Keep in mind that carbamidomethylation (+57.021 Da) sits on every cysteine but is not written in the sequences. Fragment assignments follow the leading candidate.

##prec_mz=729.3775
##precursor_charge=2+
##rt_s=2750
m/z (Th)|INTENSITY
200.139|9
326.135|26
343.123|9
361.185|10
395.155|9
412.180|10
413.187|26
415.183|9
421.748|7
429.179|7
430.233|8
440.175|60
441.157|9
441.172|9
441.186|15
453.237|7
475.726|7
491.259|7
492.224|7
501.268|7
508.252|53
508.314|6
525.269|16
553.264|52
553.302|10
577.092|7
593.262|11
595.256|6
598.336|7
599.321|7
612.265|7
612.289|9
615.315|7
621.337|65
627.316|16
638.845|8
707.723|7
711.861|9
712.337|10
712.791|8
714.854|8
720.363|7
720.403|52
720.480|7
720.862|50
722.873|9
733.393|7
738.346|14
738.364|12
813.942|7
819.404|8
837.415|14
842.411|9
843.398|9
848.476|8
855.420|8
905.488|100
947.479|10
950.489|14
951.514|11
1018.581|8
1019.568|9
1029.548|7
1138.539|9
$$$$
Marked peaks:
508.252  b4
720.403  b6
720.862  parent-NH3 2+
950.489  y8
720.363  parent-H2O 2+
Ranking:
- [-17.0265]-QWIPVLQDFSNK [60%]
- [-17.0265]-QWIPLVQDFSNK [30%]
The peaks leave doubt about the order of one residue pair.

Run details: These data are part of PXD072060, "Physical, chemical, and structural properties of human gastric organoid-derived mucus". Organisms in this study: Homo sapiens and Sus scrofa domesticus. The proteins had been digested by trypsin. Data acquired on Bruker Daltonics timsTOF series.